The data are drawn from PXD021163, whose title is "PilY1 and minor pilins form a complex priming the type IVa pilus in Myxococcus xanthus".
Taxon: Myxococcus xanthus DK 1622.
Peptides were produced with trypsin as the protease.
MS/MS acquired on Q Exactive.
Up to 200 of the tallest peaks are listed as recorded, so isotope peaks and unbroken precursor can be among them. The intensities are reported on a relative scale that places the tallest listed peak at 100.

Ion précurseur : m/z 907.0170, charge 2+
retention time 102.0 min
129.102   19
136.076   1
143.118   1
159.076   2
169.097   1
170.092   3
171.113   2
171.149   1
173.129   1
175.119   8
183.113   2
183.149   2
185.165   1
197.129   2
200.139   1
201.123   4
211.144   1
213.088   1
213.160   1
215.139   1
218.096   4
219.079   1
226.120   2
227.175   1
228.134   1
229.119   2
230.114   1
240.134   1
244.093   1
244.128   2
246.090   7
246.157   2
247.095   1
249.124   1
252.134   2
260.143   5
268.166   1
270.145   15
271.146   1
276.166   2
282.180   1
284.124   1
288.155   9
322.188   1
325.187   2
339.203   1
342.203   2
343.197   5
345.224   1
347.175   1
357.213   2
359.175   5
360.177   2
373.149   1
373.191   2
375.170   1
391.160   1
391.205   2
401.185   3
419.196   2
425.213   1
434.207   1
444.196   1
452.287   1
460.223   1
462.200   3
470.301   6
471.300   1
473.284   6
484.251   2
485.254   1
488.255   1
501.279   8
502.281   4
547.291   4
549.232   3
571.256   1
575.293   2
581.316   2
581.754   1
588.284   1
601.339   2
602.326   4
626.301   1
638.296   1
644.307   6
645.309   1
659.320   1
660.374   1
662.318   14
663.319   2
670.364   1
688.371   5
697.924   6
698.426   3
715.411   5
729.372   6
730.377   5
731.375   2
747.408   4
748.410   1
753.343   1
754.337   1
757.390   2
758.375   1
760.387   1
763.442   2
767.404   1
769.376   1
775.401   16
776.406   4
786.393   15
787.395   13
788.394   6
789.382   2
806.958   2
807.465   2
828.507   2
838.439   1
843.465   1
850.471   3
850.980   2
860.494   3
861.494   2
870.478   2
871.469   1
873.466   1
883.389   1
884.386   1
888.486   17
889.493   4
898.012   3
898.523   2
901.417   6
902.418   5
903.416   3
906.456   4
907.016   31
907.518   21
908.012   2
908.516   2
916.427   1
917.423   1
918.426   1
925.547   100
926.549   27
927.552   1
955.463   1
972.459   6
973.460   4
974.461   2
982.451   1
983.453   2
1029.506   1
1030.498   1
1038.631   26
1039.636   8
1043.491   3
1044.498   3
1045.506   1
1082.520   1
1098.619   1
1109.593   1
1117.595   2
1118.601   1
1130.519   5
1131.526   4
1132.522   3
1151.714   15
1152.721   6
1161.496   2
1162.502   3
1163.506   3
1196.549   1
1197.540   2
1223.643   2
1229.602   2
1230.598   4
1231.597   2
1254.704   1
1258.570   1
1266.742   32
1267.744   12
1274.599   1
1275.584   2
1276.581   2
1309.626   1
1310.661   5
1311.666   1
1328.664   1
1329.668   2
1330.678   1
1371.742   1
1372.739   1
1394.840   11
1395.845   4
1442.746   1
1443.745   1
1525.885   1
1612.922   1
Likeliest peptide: ISSMKDLLPILEQVAR - very high
Share of listed intensity explained: 63%; Bonds covered: 14 of 15; From protein: Chaperonin GroEL 2 (groEL2, Q1D2S1); Species: Myxococcus xanthus; Observed mass: 1812.019 Da; Order taken from the database: P9-I10
Fragment annotation: 175.12 y1+, 246.16 y2+, 345.22 y3+, 473.28 y4+, 602.33 y5+, 715.41 y6+, 925.55 y8+, 1038.63 y9+, 1151.71 y10+, 1266.74 y11+, 1394.84 y12+, 697.92 y12++, 1525.89 y13+, 763.44 y13++, 1612.92 y14+, 806.96 y14++, 850.47 y15++, 201.12 b2+, 288.16 b3+, 419.20 b4+, 547.29 b5+, 662.32 b6+, 775.40 b7+, 888.49 b8+, 1098.62 b10+, 183.11 b2-H2O+, 270.15 b3-H2O+, 401.19 b4-H2O+, 644.31 b6-H2O+, 757.39 b7-H2O+, 758.38 b7-NH3+, 870.48 b8-H2O+, 173.13 a2+, 747.41 a7+, 860.49 a8+, 898.01 p-H2O++, 907.02 p++, 143.12 int VA-CO, 171.11 int VA, 183.15 int LP-CO, 200.14 int QV-CO, 211.14 int LP, 219.08 int SM, 227.18 int LL, 228.13 int QV, 229.12 int DL, 244.13 int KD, 260.14 int MK, 342.20 int DLL, 347.18 int SMK, 357.21 int KDL, 375.17 int MKD, 434.21 int SSMK, 462.20 int SMKD, 470.30 int KDLL, 488.26 int MKDL, 271.15 b3-H2O+ 13C, 471.30 int KDLL 13C, 645.31 b6-H2O+ 13C, 663.32 b6+ 13C, 698.43 y12++ 13C, 748.41 a7+ 13C, 776.41 b7+ 13C, 807.47 y14++ 13C, 850.98 y15++ 13C, 861.49 a8+ 13C, 889.49 b8+ 13C, 907.52 p++ 13C, 908.01 p++ 13C2, 908.52 p++ 13C3, 926.55 y8+ 13C, 927.55 y8+ 13C2, 1039.64 y9+ 13C, 1152.72 y10+ 13C, 1267.74 y11+ 13C, 1395.85 y12+ 13C